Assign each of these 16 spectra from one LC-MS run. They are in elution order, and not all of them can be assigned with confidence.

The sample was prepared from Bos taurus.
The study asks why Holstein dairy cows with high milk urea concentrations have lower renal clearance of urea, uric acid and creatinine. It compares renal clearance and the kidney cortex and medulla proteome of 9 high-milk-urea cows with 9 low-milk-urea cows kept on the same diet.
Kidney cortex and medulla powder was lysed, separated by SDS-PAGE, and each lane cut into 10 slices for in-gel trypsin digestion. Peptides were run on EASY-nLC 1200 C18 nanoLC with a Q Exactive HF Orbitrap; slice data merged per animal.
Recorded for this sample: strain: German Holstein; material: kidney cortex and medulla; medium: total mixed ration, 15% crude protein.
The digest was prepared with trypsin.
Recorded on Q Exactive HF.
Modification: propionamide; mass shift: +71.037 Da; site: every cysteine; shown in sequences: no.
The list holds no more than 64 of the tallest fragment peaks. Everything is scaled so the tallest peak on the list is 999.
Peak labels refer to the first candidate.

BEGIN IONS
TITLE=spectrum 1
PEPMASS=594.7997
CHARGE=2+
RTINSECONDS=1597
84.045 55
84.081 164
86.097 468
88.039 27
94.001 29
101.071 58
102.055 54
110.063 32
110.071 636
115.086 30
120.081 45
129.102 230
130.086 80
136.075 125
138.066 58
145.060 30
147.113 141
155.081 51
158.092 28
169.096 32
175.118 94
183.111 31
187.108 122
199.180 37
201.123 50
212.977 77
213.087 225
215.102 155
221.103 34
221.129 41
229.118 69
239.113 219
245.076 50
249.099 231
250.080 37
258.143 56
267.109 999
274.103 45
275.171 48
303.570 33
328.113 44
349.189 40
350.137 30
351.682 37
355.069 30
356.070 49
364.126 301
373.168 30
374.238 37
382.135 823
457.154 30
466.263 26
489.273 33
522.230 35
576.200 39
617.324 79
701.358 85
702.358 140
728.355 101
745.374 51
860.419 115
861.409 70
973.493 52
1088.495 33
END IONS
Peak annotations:
imm Q-NH3: 84.05
imm K-NH3: 84.08
imm L/I: 86.10
imm D: 88.04
imm Q: 101.07
y1-H2O: 129.10
y1-NH3: 130.09
y1: 147.11
a2: 187.11
b2: 215.10
y2-NH3: 258.14
y2: 275.17
y3: 374.24
y6: 617.32
y7-NH3: 728.36
y9: 973.49
Proposed sequence: VDIDQGADVQK as its M+1 isotope - very high, 99%
Elemental formula: C49H82N14O20
Calculated monoisotopic mass: 1186.5830 Da

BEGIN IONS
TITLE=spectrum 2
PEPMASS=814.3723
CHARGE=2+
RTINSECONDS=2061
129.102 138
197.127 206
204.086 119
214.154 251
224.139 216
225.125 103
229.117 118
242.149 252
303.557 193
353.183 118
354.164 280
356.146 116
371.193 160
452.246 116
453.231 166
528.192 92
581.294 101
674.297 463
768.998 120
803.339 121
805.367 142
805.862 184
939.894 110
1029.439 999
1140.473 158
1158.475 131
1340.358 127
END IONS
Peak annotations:
y1-H2O: 129.10
a2: 214.15
b2-H2O: 224.14
b2-NH3: 225.13
EV internal: 229.12
b2: 242.15
b3-H2O: 353.18
b3-NH3: 354.16
EPE internal: 356.15
b3: 371.19
b4-H2O: 452.25
b4-NH3: 453.23
PEGEN[+0.9840] internal: 528.19
b5-H2O: 581.29
y6: 674.30
y7: 803.34
p-H2O 2+: 805.37
p-NH3 2+: 805.86
y9: 1029.44
y10-H2O: 1140.47
y10: 1158.48
Proposed sequence: QLEVEPEEPEGEN[+0.9840]K - moderate, 80% / anything else - very low, 20%

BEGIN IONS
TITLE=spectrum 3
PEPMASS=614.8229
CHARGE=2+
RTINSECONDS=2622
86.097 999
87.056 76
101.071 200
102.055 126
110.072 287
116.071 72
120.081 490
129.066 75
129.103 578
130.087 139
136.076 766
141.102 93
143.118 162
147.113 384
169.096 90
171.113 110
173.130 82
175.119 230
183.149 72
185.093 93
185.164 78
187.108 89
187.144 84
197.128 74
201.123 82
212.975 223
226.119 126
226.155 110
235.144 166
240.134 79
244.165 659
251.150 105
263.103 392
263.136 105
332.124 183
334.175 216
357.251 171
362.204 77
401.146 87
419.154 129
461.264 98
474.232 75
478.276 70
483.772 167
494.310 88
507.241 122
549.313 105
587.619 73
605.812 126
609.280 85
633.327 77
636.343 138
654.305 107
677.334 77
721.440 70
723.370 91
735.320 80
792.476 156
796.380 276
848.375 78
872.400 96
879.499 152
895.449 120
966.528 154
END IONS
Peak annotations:
imm L/I: 86.10
imm N: 87.06
imm H: 110.07
y1-H2O: 129.10
y1-NH3: 130.09
imm Y: 136.08
y1: 147.11
y2-H2O: 226.16
y2: 244.17
LH internal: 251.15
b2: 263.10
b3-H2O: 332.12
y3: 357.25
b4-H2O: 419.15
NLHL internal: 478.28
y9 2+: 483.77
y4: 494.31
p-H2O 2+: 605.81
y6: 721.44
b7: 735.32
y7: 792.48
b8: 872.40
y8: 879.50
y9: 966.53
Proposed sequence: [+27.9949]-YASSANLHLPK - high, 85% / anything else - very low, 15%
Elemental formula: C55H85N15O17
Calculated monoisotopic mass: 1227.6248 Da

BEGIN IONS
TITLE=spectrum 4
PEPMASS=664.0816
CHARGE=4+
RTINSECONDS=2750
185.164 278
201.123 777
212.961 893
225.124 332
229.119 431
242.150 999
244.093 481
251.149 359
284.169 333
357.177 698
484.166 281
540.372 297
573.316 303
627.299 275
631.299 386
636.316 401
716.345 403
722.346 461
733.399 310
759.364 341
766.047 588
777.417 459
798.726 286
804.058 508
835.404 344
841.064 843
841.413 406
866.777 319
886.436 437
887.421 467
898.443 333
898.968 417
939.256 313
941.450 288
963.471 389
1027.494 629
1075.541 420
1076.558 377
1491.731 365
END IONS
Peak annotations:
b2-NH3: 225.12
b2: 242.15
y2: 284.17
b3: 357.18
y12 2+: 733.40
y6: 759.36
y20 3+: 804.06
y7: 887.42
y15 2+: 898.44
y17 2+: 1027.49
Proposed sequence: LQDLQEENESLKTHVQEFAQHK as its M+2 isotope - high, 85% / anything else - very low, 15%
Elemental formula: C114H179N33O40
Calculated monoisotopic mass: 2650.2987 Da

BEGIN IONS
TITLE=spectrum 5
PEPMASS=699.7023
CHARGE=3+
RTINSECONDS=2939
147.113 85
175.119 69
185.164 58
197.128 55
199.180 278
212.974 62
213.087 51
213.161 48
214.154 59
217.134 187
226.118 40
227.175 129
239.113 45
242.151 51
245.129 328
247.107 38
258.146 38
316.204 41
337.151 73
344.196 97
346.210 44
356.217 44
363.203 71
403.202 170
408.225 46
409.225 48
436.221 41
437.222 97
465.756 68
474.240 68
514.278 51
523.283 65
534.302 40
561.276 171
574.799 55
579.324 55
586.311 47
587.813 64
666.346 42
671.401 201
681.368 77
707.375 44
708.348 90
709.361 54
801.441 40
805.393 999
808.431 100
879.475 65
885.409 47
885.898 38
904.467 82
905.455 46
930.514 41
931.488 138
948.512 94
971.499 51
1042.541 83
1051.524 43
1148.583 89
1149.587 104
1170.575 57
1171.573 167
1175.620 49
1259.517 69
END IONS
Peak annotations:
y1: 175.12
VP internal: 197.13
a2: 214.15
PF-CO internal: 217.13
b2: 242.15
PF internal: 245.13
KE internal: 258.15
PFV internal: 344.20
PPPA internal: 363.20
y8 2+: 403.20
b9-H2O 2+: 465.76
y5: 474.24
b10-H2O 2+: 514.28
b10 2+: 523.28
y6: 561.28
y11 2+: 574.80
b5: 586.31
b11-H2O 2+: 587.81
b6-NH3: 666.35
y14 2+: 707.38
y7: 708.35
y8: 805.39
y9: 904.47
b9-H2O: 930.51
b9-NH3: 931.49
b9: 948.51
y10: 1051.52
y11: 1148.58
y11 iso1: 1149.59
b11-NH3: 1175.62
Proposed sequence: QISKEPPPAPFVPFSGGGQR as its M+1 isotope - very high, 99%
Elemental formula: C96H146N26O27
Calculated monoisotopic mass: 2095.0851 Da

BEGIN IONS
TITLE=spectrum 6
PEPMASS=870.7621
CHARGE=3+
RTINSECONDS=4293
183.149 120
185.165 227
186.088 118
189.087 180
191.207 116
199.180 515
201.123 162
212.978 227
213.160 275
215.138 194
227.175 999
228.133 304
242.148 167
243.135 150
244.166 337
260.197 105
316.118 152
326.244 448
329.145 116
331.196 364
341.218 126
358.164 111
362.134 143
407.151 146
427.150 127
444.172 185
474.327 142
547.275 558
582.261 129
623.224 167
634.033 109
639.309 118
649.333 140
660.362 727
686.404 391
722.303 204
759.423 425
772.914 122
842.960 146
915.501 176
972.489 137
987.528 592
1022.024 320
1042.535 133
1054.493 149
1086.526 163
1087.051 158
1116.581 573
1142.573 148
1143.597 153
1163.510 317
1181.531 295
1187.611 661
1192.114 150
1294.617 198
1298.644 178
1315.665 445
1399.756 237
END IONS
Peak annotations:
LV-CO internal: 185.17
a2: 189.09
IS internal: 201.12
LV internal: 213.16
TI internal: 215.14
IQ internal: 242.15
y2: 244.17
LVI internal: 326.24
QAE internal: 329.15
y3: 331.20
b3-H2O: 362.13
QAED internal: 444.17
y5: 547.28
b10-H2O 2+: 582.26
b5: 623.22
b11-NH3 2+: 639.31
y12-H2O 2+: 649.33
y6: 660.36
b6: 722.30
y7: 759.42
y9: 987.53
y19-NH3 2+: 1042.54
y10: 1116.58
b10-H2O: 1163.51
b10: 1181.53
y11: 1187.61
b11: 1294.62
y12-NH3: 1298.64
y12: 1315.67
Proposed sequence: DTYENVKETTIQAEDLVISESPK as its M+1 isotope - high, 95%
Elemental formula: C112H181N27O44
Calculated monoisotopic mass: 2608.2756 Da

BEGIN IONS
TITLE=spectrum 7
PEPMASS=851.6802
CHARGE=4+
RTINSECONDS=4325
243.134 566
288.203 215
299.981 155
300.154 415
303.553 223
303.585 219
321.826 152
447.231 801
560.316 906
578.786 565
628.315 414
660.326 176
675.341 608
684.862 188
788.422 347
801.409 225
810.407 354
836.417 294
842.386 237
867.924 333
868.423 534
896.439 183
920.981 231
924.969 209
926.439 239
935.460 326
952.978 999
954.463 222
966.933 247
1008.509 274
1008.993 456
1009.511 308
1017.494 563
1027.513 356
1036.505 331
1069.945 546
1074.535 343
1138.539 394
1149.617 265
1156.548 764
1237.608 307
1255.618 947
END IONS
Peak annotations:
b2: 243.13
GIE internal: 300.15
y4: 447.23
y5: 560.32
b10 2+: 578.79
b11 2+: 628.32
y6: 675.34
b12 2+: 684.86
y7: 788.42
y14-H2O 2+: 801.41
y14 2+: 810.41
y15 2+: 867.92
y15 2+ iso1: 868.42
b8-H2O: 896.44
y17-CH4SO 2+: 920.98
y8: 935.46
y17 2+: 952.98
y18-NH3 2+: 1008.99
b27 3+: 1009.51
y18 2+: 1017.49
b9: 1027.51
y9: 1036.51
b10-H2O: 1138.54
b10: 1156.55
b11-H2O: 1237.61
b11: 1255.62
Proposed sequence: ELYLSHNGIEVIEGLDNNNKLTM[+15.9949]LDIASNR as its M+2 isotope - very high, 99%
Elemental formula: C145H237N41O51S
Calculated monoisotopic mass: 3400.6933 Da

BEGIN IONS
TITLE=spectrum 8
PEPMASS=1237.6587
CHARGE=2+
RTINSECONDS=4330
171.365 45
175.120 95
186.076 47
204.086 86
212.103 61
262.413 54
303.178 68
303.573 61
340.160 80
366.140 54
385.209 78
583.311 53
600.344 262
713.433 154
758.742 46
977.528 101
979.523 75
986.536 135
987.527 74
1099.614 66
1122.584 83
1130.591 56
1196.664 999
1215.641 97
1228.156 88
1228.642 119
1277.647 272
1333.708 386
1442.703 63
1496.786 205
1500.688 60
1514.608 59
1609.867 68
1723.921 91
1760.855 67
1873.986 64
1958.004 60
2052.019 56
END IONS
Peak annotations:
y1: 175.12
y2: 303.18
b4-H2O: 385.21
y5-NH3: 583.31
y5: 600.34
y6: 713.43
b9: 977.53
y17 2+: 979.52
y9: 986.54
y10: 1099.61
b10-H2O: 1122.58
y11: 1196.66
p-H2O 2+: 1228.16
p-NH3 2+: 1228.64
b11: 1277.65
y12: 1333.71
y13: 1496.79
y14: 1609.87
y15: 1723.92
b16: 1760.86
b17: 1873.99
y17: 1958.00
Proposed sequence: TLSTLSFNLYHPLGSELPSIQR as its M+1 isotope - very high, 99%
Elemental formula: C112H177N29O34
Calculated monoisotopic mass: 2472.3013 Da

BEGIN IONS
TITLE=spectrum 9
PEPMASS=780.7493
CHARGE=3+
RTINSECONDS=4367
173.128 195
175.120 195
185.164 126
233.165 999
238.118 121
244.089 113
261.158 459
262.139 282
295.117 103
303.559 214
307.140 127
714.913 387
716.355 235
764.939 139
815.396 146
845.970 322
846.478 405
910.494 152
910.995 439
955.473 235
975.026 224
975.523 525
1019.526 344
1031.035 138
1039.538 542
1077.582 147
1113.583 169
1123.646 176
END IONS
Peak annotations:
a2: 233.17
b2: 261.16
y2: 262.14
y13 2+: 714.91
y15 2+: 845.97
y15 2+ iso1: 846.48
y16 2+: 910.49
y16 2+ iso1: 911.00
y17 2+: 975.03
y17 2+ iso1: 975.52
y18-NH3 2+: 1031.04
y18 2+: 1039.54
Proposed sequence: LFEEEYVPRPVFISGTIVDK as its M+2 isotope - high, 90%
Elemental formula: C110H168N24O32
Calculated monoisotopic mass: 2337.2256 Da

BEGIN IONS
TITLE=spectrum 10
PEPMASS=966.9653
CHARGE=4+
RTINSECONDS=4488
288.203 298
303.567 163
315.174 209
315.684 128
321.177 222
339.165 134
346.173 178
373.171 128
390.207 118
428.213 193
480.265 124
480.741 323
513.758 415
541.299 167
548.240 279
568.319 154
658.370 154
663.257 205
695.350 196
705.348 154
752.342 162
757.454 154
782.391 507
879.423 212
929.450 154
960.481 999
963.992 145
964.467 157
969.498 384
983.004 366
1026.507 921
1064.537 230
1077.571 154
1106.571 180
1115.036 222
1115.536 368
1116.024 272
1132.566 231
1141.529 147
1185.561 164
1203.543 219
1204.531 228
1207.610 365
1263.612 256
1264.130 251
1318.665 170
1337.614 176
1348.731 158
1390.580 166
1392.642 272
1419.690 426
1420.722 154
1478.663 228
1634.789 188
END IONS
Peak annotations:
y3: 321.18
PFT internal: 346.17
y10 2+: 513.76
PSKLD internal: 541.30
b5: 548.24
PFESSD internal: 663.26
y7: 695.35
b14-H2O 2+: 752.34
y8: 782.39
y9: 929.45
y10: 1026.51
y21 2+: 1115.04
y21 2+ iso1: 1115.54
y11: 1141.53
y24 2+: 1263.61
b12: 1337.61
b15: 1634.79
Proposed sequence: SDPFTSDPFTKNPSLPSKLDPFESSDPFSSSTVSSK as its M+2 isotope - high, 90%
Elemental formula: C171H256N40O62
Calculated monoisotopic mass: 3861.8109 Da

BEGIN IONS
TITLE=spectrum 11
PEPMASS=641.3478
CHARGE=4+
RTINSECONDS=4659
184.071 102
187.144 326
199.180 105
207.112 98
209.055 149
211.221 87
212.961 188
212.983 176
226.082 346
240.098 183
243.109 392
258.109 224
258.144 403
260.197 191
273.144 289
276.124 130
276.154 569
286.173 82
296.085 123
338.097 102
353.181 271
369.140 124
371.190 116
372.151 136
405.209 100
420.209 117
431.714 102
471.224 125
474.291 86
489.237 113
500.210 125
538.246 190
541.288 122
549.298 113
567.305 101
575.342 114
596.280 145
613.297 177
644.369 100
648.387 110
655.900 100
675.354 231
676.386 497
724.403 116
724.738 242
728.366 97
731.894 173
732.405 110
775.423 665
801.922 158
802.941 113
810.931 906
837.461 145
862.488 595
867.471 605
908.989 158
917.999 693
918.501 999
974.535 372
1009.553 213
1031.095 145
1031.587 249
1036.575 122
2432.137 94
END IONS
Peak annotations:
b2-NH3: 226.08
QE-H2O internal: 240.10
b2: 243.11
QE internal: 258.11
y2-H2O: 258.14
y2: 276.15
EQL-H2O internal: 353.18
EQL internal: 371.19
b3: 372.15
b4: 500.21
y4: 538.25
b5: 613.30
y11 2+: 675.35
y12 2+: 731.89
b13-NH3 2+: 732.41
y13 2+: 775.42
y14-H2O 2+: 801.92
y14 2+: 810.93
y15 2+: 867.47
y16-H2O 2+: 908.99
y16 2+: 918.00
y16 2+ iso1: 918.50
y17 2+: 974.54
y18 2+: 1031.10
Proposed sequence: NQEQLLTLASILREEGKVFDEK as its M+2 isotope - very high, 99%
Elemental formula: C112H186N30O38
Calculated monoisotopic mass: 2559.3544 Da

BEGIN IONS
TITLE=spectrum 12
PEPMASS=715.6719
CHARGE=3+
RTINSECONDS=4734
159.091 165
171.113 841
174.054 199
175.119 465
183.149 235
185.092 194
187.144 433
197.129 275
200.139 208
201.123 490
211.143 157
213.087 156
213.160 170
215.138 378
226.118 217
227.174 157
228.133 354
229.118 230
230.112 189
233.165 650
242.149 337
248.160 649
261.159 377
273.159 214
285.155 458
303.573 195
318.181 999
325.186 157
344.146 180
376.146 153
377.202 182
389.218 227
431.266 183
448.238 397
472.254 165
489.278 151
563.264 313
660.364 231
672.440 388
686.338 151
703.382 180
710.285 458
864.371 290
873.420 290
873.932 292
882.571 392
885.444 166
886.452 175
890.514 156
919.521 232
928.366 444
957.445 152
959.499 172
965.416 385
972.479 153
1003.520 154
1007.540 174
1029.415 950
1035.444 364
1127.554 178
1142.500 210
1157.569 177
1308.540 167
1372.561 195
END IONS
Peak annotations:
imm W: 159.09
b2: 171.11
y2: 248.16
b3: 318.18
LDD internal: 344.15
y3: 377.20
FIQ internal: 389.22
b4: 431.27
y4: 448.24
y5: 563.26
b6: 660.36
y7-CH4SO: 864.37
y7: 928.37
y8-CH4SO: 965.42
b9: 1003.52
y8: 1029.42
y9: 1142.50
y11: 1372.56
Proposed sequence: AVFIQTLDDLTW[+31.9898]M[+15.9949]DAETK - high, 90%
Elemental formula: C94H145N21O34S
Calculated monoisotopic mass: 2143.9984 Da

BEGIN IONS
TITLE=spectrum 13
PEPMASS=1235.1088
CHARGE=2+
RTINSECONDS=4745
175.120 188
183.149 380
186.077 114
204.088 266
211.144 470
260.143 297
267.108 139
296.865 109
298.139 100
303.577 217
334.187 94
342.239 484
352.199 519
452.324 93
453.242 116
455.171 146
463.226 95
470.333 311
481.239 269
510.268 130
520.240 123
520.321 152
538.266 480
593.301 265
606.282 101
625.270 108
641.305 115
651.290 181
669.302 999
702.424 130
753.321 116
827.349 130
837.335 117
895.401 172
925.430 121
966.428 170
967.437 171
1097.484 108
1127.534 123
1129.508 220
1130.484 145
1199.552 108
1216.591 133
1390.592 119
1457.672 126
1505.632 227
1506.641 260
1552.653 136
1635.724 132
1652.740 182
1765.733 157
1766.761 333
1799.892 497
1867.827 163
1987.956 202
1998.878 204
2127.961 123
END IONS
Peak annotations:
PI-CO internal: 183.15
PI internal: 211.14
MK internal: 260.14
HE internal: 267.11
PEA internal: 298.14
b3-H2O: 334.19
y3: 342.24
b3: 352.20
y4-H2O: 452.32
HEGM internal: 455.17
b4-H2O: 463.23
y4: 470.33
b4: 481.24
a5: 510.27
b5: 538.27
a6: 641.31
b6-H2O: 651.29
b6: 669.30
y6: 702.42
b14 2+: 827.35
b8: 895.40
b9: 966.43
b9 iso1: 967.44
y19 2+: 1127.53
b10: 1129.51
b13: 1506.64
b15: 1766.76
y15: 1799.89
b16: 1867.83
y17: 1987.96
b17: 1998.88
Proposed sequence: TLHEGMPEAYN[+0.9840]FDFITMKPIL as its M+1 isotope - high, 85% / anything else - very low, 15%
Elemental formula: C114H170N24O33S2
Calculated monoisotopic mass: 2467.1804 Da

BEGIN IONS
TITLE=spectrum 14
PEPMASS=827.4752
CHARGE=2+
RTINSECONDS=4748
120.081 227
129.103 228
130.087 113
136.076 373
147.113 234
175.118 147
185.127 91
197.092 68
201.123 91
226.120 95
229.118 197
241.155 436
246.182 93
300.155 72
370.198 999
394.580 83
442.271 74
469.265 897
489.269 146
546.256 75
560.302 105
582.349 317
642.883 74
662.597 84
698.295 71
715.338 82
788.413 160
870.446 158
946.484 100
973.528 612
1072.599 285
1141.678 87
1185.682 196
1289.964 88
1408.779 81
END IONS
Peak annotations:
y1-H2O: 129.10
y1-NH3: 130.09
y1: 147.11
VE-CO internal: 201.12
VE internal: 229.12
b2: 241.16
y2: 246.18
EVA internal: 300.16
b3: 370.20
b4: 469.27
y4: 489.27
y5: 560.30
b5: 582.35
y12 2+: 642.88
y7: 788.41
y9: 973.53
y10: 1072.60
y11: 1185.68
b13: 1408.78
Proposed sequence: [+27.9949]-IVEVLVGKEVADQVK - high, 85% / anything else - very low, 15%
Elemental formula: C74H128N18O24
Calculated monoisotopic mass: 1652.9349 Da

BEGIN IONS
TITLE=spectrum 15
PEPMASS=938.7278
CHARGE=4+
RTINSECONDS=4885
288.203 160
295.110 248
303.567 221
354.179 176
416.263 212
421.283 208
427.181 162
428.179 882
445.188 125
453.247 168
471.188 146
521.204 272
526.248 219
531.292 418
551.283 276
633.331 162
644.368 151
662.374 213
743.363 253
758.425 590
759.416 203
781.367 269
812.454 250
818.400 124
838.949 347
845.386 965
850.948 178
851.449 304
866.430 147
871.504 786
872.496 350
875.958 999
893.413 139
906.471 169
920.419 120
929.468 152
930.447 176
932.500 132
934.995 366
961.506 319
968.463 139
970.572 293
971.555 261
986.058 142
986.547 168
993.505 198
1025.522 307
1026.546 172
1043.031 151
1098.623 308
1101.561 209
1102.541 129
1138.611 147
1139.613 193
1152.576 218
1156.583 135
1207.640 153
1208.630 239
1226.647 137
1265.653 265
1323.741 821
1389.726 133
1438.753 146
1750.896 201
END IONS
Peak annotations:
y2: 288.20
b2: 295.11
PQQ internal: 354.18
y3: 416.26
LPPL internal: 421.28
PSGAD internal: 428.18
PQQV internal: 453.25
M[+15.9949]PEP internal: 471.19
b4: 521.20
y4: 531.29
PEPNL internal: 551.28
y5: 644.37
y11 2+: 662.37
y6: 758.43
b7: 845.39
y7: 871.50
y16 2+: 875.96
y17 2+: 932.50
y8: 970.57
y9: 1098.62
b10: 1152.58
b11: 1265.65
y11: 1323.74
y12: 1438.75
y16: 1750.90
Proposed sequence: FM[+15.9949]PEPNLPPLLLYDSGSLPSGADPQQVINIDQLR as its M+1 isotope - very high, 98%
Elemental formula: C168H264N42O53S
Calculated monoisotopic mass: 3749.8975 Da

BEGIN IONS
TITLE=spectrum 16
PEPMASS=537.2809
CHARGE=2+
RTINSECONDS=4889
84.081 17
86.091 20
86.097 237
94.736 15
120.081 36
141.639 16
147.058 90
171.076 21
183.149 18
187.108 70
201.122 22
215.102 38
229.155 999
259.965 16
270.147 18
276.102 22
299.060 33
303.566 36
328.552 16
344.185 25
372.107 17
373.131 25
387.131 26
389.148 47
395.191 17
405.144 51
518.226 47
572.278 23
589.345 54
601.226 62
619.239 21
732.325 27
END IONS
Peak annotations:
imm L/I: 86.10
a2: 187.11
b2: 215.10
y2: 229.16
CT internal: 276.10
CTE-H2O internal: 387.13
b3: 389.15
CTE internal: 405.14
CTEL internal: 518.23
b5-H2O: 601.23
b5: 619.24
b6: 732.33
Proposed sequence: DVCTELLPL - very high, 98%
Elemental formula: C47H80N10O16S
Calculated monoisotopic mass: 1072.5474 Da